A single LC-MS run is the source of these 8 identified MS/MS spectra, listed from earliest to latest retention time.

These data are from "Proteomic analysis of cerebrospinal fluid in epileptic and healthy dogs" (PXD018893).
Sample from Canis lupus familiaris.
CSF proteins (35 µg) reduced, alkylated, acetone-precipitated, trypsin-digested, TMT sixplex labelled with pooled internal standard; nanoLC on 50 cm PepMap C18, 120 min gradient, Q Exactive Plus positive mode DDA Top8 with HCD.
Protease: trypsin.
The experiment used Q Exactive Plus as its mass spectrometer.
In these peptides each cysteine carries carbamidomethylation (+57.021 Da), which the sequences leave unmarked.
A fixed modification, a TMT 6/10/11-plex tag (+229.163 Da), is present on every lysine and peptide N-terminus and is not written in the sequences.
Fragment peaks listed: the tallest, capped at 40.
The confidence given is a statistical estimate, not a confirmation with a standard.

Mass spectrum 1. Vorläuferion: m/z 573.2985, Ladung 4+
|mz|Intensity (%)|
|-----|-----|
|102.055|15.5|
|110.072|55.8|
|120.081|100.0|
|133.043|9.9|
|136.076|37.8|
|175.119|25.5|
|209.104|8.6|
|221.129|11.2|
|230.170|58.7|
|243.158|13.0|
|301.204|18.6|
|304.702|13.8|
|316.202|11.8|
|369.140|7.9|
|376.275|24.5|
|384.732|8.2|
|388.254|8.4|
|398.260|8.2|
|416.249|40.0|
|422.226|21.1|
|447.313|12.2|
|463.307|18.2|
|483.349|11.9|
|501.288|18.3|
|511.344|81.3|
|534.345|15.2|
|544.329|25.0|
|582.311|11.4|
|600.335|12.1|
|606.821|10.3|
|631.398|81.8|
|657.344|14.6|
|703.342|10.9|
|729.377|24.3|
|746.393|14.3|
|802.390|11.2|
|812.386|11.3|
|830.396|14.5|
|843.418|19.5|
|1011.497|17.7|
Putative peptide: WPSETFTCNVAHPASK
Assignment confidence: almost certain
Theoretical neutral mass: 2289.1618 Da
Backbone bonds with an ion: 10 of 15
Peak annotations: F immonium (120.08); y4+ (631.40); whole tag (230.17); H immonium (110.07); b1+ (416.25); y1+ (376.28); b4+ (729.38); y2+ (463.31); E immonium (102.06); y3+ (534.35); y10++ (657.34); b12++ (830.40); b3+ (600.34); y4++ (316.20); y9++ (606.82); C(cam) immonium (133.04); AH internal (209.10); a1+ (388.25); y5++ (384.73)

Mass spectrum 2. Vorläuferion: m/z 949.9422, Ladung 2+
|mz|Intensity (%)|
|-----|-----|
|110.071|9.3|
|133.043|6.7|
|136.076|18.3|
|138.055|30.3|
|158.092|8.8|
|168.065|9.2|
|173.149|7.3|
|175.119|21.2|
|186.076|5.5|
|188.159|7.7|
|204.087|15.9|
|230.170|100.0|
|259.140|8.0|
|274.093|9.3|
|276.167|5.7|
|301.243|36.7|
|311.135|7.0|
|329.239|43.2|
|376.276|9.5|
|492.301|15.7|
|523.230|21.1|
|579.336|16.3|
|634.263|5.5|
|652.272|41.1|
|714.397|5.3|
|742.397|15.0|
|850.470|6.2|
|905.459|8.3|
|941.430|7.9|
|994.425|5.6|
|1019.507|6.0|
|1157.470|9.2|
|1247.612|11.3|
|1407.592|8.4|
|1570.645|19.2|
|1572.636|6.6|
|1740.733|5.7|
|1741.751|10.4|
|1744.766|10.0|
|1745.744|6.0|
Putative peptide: VYSYYNLDESCTR
Assignment confidence: almost certain
Theoretical neutral mass: 1897.8719 Da
Backbone bonds with an ion: 10 of 12
Peak annotations: whole tag (230.17); b1+ (329.24); y5+ (652.27); a1+ (301.24); y1+ (175.12); y4+ (523.23); y12+ (1570.65); Y immonium (136.08); b3+ (579.34); b2+ (492.30); b4+ (742.40); b8+ (1247.61); y1-NH3+ (158.09); y11+ (1407.59); b5+ (905.46); y2-NH3+ (259.14); precursor-NH3++ (941.43); C(cam) immonium (133.04); b6+ (1019.51); y2+ (276.17); y8+ (994.43); y5-H2O+ (634.26)

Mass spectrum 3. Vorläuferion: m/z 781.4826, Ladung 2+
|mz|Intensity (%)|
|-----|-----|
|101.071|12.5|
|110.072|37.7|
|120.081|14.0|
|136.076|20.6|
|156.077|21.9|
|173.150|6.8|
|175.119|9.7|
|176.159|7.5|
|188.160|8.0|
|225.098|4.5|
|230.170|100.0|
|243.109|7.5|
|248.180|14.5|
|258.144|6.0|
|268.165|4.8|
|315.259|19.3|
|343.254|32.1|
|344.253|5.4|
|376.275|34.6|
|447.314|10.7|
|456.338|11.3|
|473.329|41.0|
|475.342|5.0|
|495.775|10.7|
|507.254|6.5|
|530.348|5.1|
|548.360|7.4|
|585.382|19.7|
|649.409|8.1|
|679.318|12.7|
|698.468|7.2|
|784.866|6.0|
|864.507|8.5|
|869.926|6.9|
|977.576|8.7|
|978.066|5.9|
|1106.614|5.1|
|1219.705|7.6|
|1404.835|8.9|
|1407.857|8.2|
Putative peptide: IIELSQTTAK
Assignment confidence: almost certain
Theoretical neutral mass: 1560.9493 Da
Backbone bonds with an ion: 8 of 9
Peak annotations: whole tag (230.17); y1+ (376.28); b1+ (343.25); b3+ (585.38); a1+ (315.26); Q immonium (101.07); b2+ (456.34); y2+ (447.31); y7+ (977.58); y6+ (864.51); y4+ (649.41); y9+ (1219.71); y3+ (548.36); b4+ (698.47); y3-H2O+ (530.35); y8+ (1106.61)

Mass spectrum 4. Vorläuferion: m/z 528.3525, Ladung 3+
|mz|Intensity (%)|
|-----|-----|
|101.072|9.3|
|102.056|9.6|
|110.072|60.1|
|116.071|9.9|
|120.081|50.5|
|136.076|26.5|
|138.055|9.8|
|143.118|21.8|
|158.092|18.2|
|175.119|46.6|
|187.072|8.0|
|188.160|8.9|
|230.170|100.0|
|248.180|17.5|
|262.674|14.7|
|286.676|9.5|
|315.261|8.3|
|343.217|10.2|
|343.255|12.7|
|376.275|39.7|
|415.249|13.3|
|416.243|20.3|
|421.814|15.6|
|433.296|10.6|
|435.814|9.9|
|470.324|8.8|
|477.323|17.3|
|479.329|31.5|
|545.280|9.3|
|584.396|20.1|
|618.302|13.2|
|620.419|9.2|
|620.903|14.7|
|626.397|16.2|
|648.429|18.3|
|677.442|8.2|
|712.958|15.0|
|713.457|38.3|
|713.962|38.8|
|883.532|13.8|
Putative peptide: LKGLSPLAGLR
Assignment confidence: almost certain
Theoretical neutral mass: 1582.0336 Da
Backbone bonds with an ion: 7 of 10
Peak annotations: whole tag (230.17); y1+ (175.12); b5++ (479.33); b7++ (584.40); b9++ (648.43); y1-NH3+ (158.09); y6+ (626.40); y10++ (620.90); y9+ (883.53); b1+ (343.26); b4++ (435.81); b5-H2O++ (470.32); a1+ (315.26)

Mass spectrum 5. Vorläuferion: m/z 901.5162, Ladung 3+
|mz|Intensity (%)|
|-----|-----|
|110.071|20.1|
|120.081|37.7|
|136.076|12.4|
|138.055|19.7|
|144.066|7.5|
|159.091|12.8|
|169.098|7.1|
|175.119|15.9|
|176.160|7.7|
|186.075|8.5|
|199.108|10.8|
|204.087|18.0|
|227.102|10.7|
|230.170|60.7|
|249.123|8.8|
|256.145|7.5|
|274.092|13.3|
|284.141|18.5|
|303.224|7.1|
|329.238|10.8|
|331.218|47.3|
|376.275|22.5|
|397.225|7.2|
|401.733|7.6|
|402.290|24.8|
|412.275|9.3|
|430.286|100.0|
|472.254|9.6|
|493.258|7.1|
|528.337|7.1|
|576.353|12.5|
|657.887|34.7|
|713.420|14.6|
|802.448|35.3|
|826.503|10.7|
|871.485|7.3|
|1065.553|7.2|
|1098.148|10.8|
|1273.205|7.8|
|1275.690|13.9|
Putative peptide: VVEKPSTDLPLGTTFWLGQR
Assignment confidence: highly likely
Theoretical neutral mass: 2701.5209 Da
Backbone bonds with an ion: 5 of 19
Peak annotations: whole tag (230.17); F immonium (120.08); b8++ (657.89); y1+ (175.12); y11+ (1275.69); W immonium (159.09); b1+ (329.24); y9+ (1065.55)

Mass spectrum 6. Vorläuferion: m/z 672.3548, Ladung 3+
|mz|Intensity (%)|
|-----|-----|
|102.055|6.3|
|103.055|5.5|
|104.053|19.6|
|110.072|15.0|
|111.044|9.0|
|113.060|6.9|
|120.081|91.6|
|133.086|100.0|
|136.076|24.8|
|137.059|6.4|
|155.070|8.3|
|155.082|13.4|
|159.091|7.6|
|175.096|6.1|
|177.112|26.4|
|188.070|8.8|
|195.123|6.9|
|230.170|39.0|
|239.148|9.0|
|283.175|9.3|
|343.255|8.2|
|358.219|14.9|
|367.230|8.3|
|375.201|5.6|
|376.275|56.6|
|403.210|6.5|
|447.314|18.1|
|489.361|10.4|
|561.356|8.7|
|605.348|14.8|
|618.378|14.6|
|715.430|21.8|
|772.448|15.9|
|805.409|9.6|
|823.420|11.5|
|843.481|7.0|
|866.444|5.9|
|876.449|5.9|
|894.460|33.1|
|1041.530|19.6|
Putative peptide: LFDMSAFMAGPGNAK
Assignment confidence: almost certain
Theoretical neutral mass: 2014.0422 Da
Backbone bonds with an ion: 12 of 14
Peak annotations: F immonium (120.08); y1+ (376.28); whole tag (230.17); b6+ (894.46); y5+ (715.43); M immonium (104.05); b7+ (1041.53); y2+ (447.31); y6+ (772.45); y5++ (358.22); b3+ (605.35); y4+ (618.38); GP internal (155.08); b5+ (823.42); b5-H2O+ (805.41); y3+ (561.36); b1+ (343.26); y7+ (843.48); b6-H2O+ (876.45)

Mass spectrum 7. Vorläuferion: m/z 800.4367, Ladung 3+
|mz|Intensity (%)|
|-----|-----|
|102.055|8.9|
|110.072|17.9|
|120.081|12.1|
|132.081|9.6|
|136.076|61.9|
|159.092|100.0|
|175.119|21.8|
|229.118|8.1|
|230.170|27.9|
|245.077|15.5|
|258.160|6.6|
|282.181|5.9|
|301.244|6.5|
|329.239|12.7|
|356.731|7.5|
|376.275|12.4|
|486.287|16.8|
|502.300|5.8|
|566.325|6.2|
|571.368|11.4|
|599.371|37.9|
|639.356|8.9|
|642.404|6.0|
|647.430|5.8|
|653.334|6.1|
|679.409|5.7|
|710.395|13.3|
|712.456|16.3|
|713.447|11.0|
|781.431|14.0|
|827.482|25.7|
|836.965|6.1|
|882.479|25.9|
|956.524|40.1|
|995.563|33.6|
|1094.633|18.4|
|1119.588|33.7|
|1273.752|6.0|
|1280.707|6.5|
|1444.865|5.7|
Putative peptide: AGGALIDEYWVLTAAHVVER
Assignment confidence: almost certain
Theoretical neutral mass: 2398.2848 Da
Backbone bonds with an ion: 14 of 19
Peak annotations: W immonium (159.09); Y immonium (136.08); b8+ (956.52); b5+ (599.37); b9+ (1119.59); y9+ (995.56); whole tag (230.17); y8+ (882.48); b7+ (827.48); y1+ (175.12); y10+ (1094.63); H immonium (110.07); b4+ (486.29); b6+ (712.46); DE internal (245.08); y7+ (781.43); y6+ (710.40); y5+ (639.36); E immonium (102.06); ID internal (229.12); y11+ (1280.71); y4+ (502.30)

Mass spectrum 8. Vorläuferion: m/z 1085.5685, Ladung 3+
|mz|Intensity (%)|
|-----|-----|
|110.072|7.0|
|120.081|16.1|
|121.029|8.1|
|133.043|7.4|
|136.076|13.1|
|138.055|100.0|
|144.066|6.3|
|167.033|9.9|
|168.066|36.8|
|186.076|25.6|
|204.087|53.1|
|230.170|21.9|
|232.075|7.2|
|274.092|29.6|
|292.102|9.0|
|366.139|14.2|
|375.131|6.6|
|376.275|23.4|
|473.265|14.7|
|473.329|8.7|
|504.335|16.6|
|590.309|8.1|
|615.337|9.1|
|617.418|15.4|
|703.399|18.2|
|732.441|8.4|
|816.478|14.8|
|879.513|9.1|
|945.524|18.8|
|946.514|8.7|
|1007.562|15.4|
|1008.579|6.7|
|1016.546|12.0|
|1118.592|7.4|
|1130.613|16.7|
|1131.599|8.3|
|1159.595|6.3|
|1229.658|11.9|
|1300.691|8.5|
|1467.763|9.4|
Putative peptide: SWSILEANVACVDLGFQQGAFDIQK
Assignment confidence: almost certain
Theoretical neutral mass: 3253.6847 Da
Backbone bonds with an ion: 15 of 24
Peak annotations: y1+ (376.28); whole tag (230.17); b6+ (945.52); b4+ (703.40); b8+ (1130.61); y2+ (504.34); F immonium (120.08); y7+ (1007.56); y3+ (617.42); b5+ (816.48); b7+ (1016.55); b9+ (1229.66); y11+ (1467.76); y5+ (879.51); b10+ (1300.69); y4+ (732.44); b3+ (590.31); C(cam) immonium (133.04); y8-NH3+ (1118.59); CVD internal (375.13)